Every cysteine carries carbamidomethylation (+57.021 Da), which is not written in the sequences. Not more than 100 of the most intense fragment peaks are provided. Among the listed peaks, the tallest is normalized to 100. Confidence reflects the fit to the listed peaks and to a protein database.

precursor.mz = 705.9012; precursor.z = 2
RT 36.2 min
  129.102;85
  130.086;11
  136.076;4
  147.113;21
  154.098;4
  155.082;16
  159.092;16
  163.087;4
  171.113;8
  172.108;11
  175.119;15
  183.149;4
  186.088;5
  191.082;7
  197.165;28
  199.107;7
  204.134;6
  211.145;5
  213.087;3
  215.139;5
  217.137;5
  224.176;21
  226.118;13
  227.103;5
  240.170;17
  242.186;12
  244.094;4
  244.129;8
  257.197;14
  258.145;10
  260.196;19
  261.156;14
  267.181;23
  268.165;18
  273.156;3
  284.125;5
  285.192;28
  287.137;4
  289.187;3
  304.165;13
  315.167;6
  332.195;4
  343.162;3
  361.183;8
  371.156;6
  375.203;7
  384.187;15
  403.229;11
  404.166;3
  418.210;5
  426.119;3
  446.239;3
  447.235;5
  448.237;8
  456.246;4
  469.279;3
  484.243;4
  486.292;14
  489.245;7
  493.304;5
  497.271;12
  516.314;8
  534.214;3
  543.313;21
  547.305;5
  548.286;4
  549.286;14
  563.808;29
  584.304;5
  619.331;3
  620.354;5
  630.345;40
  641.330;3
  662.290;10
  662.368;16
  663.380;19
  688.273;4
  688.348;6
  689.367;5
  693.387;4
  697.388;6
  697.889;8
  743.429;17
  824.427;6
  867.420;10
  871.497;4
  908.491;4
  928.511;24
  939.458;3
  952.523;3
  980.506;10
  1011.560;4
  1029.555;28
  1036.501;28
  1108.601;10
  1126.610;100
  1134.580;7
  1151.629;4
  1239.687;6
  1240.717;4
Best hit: [+43.0058]-KLPTGQISGPEIK
Posterior probability: 99%
PTMs: carbamylation on the N-terminus
Molecular formula: C62H107N17O20
Calculated mass: 1409.7878 Da
Mass error: +0.0 ppm
Matched intensity: 59%
Backbone bonds with an ion: 10 of 12
Protein's organism: Homo sapiens
Measured neutral mass: 1409.788 Da
Order not shown by the fragments: G5-Q6, P10-E11
What each peak is:
1126.610 y11
129.102 y1-H2O
630.345 y6
563.808 y11++
285.192 b2
1029.555 y10
928.511 y9
267.181 b2-H2O
147.113 y1
543.313 y5
260.196 y2
268.165 b2-NH3
743.429 y7
155.082 internal GP
384.187 internal PTGQ
486.292 y4
257.197 a2
242.186 y2-H2O
497.271 internal PTGQI
172.108 b1
130.086 y1-NH3
1108.601 y11-H2O
258.145 internal ISG
171.113 internal PT-CO
697.889 parent-NH3++ M+1
199.107 internal PT
1134.580 b11-NH3
1239.687 y12
371.156 internal SGPE
697.388 parent-NH3++
186.088 internal GQ
584.304 internal PTGQIS
227.103 internal PE
620.354 y12++
211.145 internal LP
284.125 internal GPE
183.149 internal LP-CO
456.246 y9-NH3++
908.491 b9-NH3
287.137 internal TGQ

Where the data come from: Origin (species): Homo sapiens. The sample: clinical group: histologically normal; time: adult; material: monocytes; extract: basic reversed-phase peptide fractionation; method: basic reversed-phase fractionation, LTQ Orbitrap Elite; fraction: 07. For these spectra the fragmentation method was HCD.